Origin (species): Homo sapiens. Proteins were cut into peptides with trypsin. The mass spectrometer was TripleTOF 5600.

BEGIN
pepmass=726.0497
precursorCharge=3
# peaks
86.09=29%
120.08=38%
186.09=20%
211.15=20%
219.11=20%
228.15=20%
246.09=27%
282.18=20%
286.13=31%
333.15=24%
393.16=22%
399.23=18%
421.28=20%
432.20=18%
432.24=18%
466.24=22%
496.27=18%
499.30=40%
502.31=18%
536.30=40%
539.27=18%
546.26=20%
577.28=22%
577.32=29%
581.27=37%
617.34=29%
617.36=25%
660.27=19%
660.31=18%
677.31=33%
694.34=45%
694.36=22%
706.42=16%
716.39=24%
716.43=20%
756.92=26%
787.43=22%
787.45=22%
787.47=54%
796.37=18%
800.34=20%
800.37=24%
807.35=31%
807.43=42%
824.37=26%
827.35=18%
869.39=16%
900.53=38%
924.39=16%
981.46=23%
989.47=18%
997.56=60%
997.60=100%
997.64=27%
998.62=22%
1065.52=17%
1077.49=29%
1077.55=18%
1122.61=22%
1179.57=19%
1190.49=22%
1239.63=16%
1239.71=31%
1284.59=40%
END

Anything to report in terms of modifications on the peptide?
No, there is none to report.

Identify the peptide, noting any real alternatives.
MNFANVFIGANPLAVDLLEK (confidence 0.99)

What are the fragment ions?
| m/z | ion |
|---|---|
| 120.08 | Imm-F |
| 246.09 | b2 |
| 282.18 | int PLA |
| 333.15 | int NFA |
| 393.16 | b3 |
| 399.23 | int LAVD |
| 499.30 | y9^2 |
| 502.31 | y4 |
| 617.36 | y5 |
| 660.27 | b6-NH3 |
| 677.31 | b6 |
| 716.43 | y6 |
| 787.45 | y7 |
| 807.35 | b7-NH3 |
| 824.37 | b7 |
| 900.53 | y8 |
| 997.60 | y9 |
| 1065.52 | b10 |
| 1179.57 | b11 |
| 1239.71 | y12 |

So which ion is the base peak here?
The peak at m/z 997.60 is assigned to y9, which represents the last 9 residues (PLAVDLLEK), charge 1+.

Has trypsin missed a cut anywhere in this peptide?
Missed cleavages: none.

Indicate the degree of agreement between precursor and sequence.
Using the theoretical m/z of 726.0539, one obtains an error of -5.8 ppm.

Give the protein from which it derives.
Mitogen-activated protein kinase 14 (MAPK14, Q16539), residues 268 to 287.